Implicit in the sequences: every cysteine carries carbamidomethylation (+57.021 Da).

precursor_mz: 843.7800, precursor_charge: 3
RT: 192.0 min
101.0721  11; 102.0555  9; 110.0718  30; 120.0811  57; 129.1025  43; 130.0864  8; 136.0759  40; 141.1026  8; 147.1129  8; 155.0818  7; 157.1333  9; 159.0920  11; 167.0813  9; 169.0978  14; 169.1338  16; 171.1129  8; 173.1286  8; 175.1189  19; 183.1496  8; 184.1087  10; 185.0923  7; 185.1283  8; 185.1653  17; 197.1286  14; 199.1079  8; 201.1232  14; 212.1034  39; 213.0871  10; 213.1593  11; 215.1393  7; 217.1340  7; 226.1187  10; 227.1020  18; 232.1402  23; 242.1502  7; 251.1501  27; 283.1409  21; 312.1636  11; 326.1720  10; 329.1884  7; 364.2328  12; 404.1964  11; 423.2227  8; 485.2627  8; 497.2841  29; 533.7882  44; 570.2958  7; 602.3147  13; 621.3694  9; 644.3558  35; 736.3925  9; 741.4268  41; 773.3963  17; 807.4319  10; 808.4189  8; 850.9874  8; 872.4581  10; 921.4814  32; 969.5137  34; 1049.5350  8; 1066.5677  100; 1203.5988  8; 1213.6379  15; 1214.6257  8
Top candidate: LHLSGIDANPNALFPPVEFPAPRG 99%
Precursor error: +0.2 ppm | Explained intensity: 69% | Cleavages seen: 16 of 23 | Protein match: Fatty acid synthase (FASN, P49327) | Organism: Homo sapiens
Ions assigned: 1066.5677 [y10] | 120.0811 [Imm-F] | 533.7882 [y10++] | 212.1034 [int NP] | 644.3558 [y6] | 969.5137 [y9] | 921.4814 [b9] | 110.0718 [Imm-H] | 497.2841 [y5] | 251.1501 [b2] | 232.1402 [y2] | 283.1409 [int ANP] | 773.3963 [y7] | 169.1338 [int PV-CO] | 1213.6379 [y11] | 201.1232 [int LS] | 197.1286 [int PV] | 169.0978 [int PA] | 602.3147 [b12++] | 364.2328 [b3] | 312.1636 [y3-NH3] | 184.1087 [int NP-CO] | 807.4319 [b8] | 326.1720 [int PVE] | 872.4581 [y8] | 621.3694 [b6] | 157.1333 [int AL-CO] | 736.3925 [b7] | 102.0555 [Imm-E] | 423.2227 [int PPVE] | 1203.5988 [b12] | 485.2627 [y9++] | 171.1129 [int GI] | 1049.5350 [y10-NH3] | 185.1283 [int AL] | 173.1286 [int LS-CO] | 141.1026 [int PA-CO] | 570.2958 [int PPVEF] | 329.1884 [y3] | 217.1340 [b4-H2O++]

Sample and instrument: The sample comes from Homo sapiens. Experimental condition: strain: ZR-75-1; material: cultured breast cancer cells; health: breast carcinoma cell line; method: label-free LC-MS/MS, Q Exactive. Dissociation method: HCD.